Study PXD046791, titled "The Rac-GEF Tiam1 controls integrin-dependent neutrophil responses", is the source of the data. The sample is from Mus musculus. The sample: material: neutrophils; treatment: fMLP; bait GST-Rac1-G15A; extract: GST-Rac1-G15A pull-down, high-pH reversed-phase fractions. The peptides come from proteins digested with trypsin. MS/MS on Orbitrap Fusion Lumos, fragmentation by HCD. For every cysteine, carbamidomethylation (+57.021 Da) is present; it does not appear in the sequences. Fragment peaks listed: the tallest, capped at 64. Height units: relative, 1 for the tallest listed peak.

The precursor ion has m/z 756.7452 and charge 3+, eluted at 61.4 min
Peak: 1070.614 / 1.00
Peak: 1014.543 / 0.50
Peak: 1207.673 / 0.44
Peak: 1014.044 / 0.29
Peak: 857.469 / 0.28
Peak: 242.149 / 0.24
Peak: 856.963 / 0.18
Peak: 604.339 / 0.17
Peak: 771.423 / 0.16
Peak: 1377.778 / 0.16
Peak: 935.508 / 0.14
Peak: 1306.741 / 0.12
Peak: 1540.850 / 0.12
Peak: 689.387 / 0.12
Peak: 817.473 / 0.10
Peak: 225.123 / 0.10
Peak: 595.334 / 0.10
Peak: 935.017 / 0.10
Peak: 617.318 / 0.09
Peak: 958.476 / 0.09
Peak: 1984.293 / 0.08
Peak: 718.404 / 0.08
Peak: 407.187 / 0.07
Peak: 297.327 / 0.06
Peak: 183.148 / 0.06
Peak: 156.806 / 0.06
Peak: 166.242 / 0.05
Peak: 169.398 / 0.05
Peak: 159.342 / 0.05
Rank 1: LQGTGVTAYAVHPGVVLSEITR
Confidence: fairly confident
Formula: C101H166N28O31
Matched intensity: 82%
Backbone bonds with an ion: 10 of 21
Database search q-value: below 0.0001
Protein's organism: Mus musculus
Peak identities:
Peak: 1070.614 / 1.00 [y10]
Peak: 1014.543 / 0.50 [y20 2+ isotope]
Peak: 1207.673 / 0.44 [y11]
Peak: 1014.044 / 0.29 [y20 2+]
Peak: 857.469 / 0.28 [y16 2+ isotope]
Peak: 242.149 / 0.24 [b2]
Peak: 856.963 / 0.18 [y16 2+]
Peak: 604.339 / 0.17 [y11 2+]
Peak: 771.423 / 0.16 [unknown]
Peak: 1377.778 / 0.16 [y13]
Peak: 935.508 / 0.14 [unknown]
Peak: 1306.741 / 0.12 [y12]
Peak: 1540.850 / 0.12 [y14]
Peak: 689.387 / 0.12 [y13 2+]
Peak: 817.473 / 0.10 [y7]
Peak: 225.123 / 0.10 [b2-NH3]
Peak: 595.334 / 0.10 [y11-H2O 2+]
Peak: 935.017 / 0.10 [y18 2+]
Peak: 617.318 / 0.09 [unknown]
Peak: 958.476 / 0.09 [unknown]
Peak: 1984.293 / 0.08 [unknown]
Peak: 718.404 / 0.08 [y6]
Peak: 407.187 / 0.07 [int TAYA]
Peak: 297.327 / 0.06 [unknown]
Peak: 183.148 / 0.06 [unknown]
Peak: 156.806 / 0.06 [unknown]
Peak: 166.242 / 0.05 [unknown]
Peak: 169.398 / 0.05 [unknown]
Peak: 159.342 / 0.05 [unknown]